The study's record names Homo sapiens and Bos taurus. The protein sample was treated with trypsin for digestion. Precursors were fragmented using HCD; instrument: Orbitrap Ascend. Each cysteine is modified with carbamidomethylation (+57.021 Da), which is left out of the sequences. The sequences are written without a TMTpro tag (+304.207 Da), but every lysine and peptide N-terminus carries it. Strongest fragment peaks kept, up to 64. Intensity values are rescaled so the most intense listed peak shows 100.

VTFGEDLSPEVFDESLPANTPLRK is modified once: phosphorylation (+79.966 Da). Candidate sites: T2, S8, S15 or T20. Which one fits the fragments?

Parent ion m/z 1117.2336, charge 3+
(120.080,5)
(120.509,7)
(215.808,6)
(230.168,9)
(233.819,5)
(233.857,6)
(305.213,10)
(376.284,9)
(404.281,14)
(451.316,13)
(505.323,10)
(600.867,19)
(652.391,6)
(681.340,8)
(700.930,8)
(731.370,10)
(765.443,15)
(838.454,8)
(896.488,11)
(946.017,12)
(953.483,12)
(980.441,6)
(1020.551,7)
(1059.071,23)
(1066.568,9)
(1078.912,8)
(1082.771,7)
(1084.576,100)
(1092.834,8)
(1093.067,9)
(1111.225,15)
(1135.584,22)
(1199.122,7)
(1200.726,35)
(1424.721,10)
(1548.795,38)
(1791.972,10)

So it is S8: VTFGEDLS(+79.97)PEVFDESLPANTPLRK. Evidence: b2 at 505.323, b6 at 953.483 and b7 at 1066.568. Fits S8. Does not fit T2. Fits S8, not S15: y11²⁺ at 765.443, y14²⁺ at 946.017 and y16²⁺ at 1059.071. Looking at y8²⁺ at 600.867, y16²⁺ at 1059.071 and y8 at 1200.726, the match is with S8, not with T20.

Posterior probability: 99%
Peak labels:
immonium F 120.080
cleaved tag 305.213
a1 376.284
b1 404.281
y1 451.316
b2 505.323
y8²⁺ 600.867
b3 652.391
y10²⁺ 700.930
y11²⁺ 765.443
b5 838.454
y13²⁺ 896.488
y14²⁺ 946.017
b6 953.483
y16²⁺ 1059.071
b7 1066.568
parent-H3PO4³⁺ 1084.576
parent-H2O³⁺ 1111.225
b8-H3PO4 1135.584
y18²⁺ 1199.122
y8 1200.726
y23-H3PO4²⁺ 1424.721
y13 1791.972